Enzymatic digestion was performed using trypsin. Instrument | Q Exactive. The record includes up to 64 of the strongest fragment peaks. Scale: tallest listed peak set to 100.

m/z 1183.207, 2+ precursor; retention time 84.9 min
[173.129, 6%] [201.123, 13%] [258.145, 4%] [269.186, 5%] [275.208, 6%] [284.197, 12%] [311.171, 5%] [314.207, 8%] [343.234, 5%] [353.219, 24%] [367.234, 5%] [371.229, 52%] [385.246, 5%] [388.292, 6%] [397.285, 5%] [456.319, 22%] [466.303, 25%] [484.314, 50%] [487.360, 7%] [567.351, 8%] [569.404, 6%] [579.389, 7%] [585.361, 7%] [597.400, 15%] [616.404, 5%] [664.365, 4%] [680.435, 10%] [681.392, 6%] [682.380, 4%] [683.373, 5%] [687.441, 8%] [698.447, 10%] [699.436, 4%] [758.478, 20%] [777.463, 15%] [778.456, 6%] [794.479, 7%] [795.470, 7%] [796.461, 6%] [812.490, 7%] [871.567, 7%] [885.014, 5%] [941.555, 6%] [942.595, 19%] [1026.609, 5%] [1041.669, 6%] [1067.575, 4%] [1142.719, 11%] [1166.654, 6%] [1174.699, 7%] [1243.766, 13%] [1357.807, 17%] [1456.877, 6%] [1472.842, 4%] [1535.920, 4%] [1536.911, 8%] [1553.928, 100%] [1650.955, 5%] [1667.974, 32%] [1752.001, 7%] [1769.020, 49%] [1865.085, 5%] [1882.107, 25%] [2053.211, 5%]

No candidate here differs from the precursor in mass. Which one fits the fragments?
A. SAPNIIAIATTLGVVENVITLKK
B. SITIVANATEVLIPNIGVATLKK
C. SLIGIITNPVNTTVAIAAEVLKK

Candidate C: SLIGIITNPVNTTVAIAAEVLKK. Series b and y, matched ions: 4 for A, 5 for B and 28 for C.

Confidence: 99%
Peaks accounted for: 173.129 -> a2, 201.123 -> b2, 275.208 -> y2, 284.197 -> internal LIG, 311.171 -> internal NPV, 314.207 -> b3, 343.234 -> a4, 353.219 -> b4-H2O, 371.229 -> b4, 385.246 -> internal GIIT, 388.292 -> y3, 397.285 -> internal LIGI, 456.319 -> a5, 466.303 -> b5-H2O, 484.314 -> b5, 487.360 -> y4, 569.404 -> a6, 579.389 -> b6-H2O, 597.400 -> b6, 616.404 -> y5, 680.435 -> b7-H2O, 687.441 -> y6, 698.447 -> b7, 758.478 -> y7, 777.463 -> y15 2+, 794.479 -> b8-H2O, 795.470 -> b8-NH3, 796.461 -> b8-NH3 isotope, 812.490 -> b8, 871.567 -> y8, 885.014 -> y17 2+, 941.555 -> y18 2+, 942.595 -> y9, 1026.609 -> y20 2+, 1041.669 -> y10, 1142.719 -> y11, 1174.699 -> parent-NH3 2+, 1243.766 -> y12, 1357.807 -> y13, 1456.877 -> y14, 1535.920 -> y15-H2O, 1536.911 -> y15-NH3, 1553.928 -> y15, 1650.955 -> y16-NH3, 1667.974 -> y16, 1752.001 -> y17-NH3, 1769.020 -> y17, 1865.085 -> y18-NH3, 1882.107 -> y18